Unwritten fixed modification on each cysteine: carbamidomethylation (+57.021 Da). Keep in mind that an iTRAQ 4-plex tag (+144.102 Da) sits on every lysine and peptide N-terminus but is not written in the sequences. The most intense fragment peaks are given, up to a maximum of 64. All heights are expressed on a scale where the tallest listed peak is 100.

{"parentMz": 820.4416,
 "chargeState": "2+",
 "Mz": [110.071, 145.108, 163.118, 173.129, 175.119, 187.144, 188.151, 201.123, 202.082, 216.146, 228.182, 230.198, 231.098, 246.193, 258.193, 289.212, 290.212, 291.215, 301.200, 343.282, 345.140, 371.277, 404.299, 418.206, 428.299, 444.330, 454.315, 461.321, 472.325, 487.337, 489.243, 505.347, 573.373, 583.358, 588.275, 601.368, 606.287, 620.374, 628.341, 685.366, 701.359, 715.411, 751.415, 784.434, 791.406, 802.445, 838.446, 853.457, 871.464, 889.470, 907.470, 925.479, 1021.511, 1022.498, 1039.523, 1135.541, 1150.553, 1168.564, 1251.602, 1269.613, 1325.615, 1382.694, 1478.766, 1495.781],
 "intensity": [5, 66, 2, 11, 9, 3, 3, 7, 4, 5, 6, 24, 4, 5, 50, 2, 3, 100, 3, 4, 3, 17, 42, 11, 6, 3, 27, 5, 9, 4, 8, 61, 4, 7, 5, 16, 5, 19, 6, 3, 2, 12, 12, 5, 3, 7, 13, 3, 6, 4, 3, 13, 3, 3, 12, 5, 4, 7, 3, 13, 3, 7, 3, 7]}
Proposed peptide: LLTENSSMDTLK - very strong
PTMs: only the fixed ones
Cleavages seen: 11 of 11
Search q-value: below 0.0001
Protein match: Tektin-5 (Tekt5, G5E8A8)
Position in protein: 163-174
Taxon: Mus musculus
Measured neutral mass: 1638.869 Da
Order not fixed by the main ion series: none
Assigned peaks: [(145.108, "tag ion"), (202.082, "int(NS)"), (230.198, "a1"), (231.098, "int(TE)"), (258.193, "b1"), (291.215, "y1"), (343.282, "a2"), (345.140, "int(TEN)"), (371.277, "b2"), (404.299, "y2"), (444.330, "a3"), (454.315, "b3-H2O"), (472.325, "b3"), (487.337, "y3-H2O"), (505.347, "y3"), (573.373, "a4"), (583.358, "b4-H2O"), (601.368, "b4"), (620.374, "y4"), (715.411, "b5"), (751.415, "y5"), (784.434, "b6-H2O"), (802.445, "b6"), (838.446, "y6"), (871.464, "b7-H2O"), (889.470, "b7"), (907.470, "y7-H2O"), (925.479, "y7"), (1021.511, "y8-H2O"), (1022.498, "y8-NH3"), (1039.523, "y8"), (1135.541, "b9"), (1150.553, "y9-H2O"), (1168.564, "y9"), (1251.602, "y10-H2O"), (1269.613, "y10"), (1382.694, "y11")]

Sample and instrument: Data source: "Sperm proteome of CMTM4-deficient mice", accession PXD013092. organism=Mus musculus. Experimental condition: material: sperm; itraq mix: Cmtm4 knockout and wild type. The digestion used trypsin. Instrument = Q Exactive.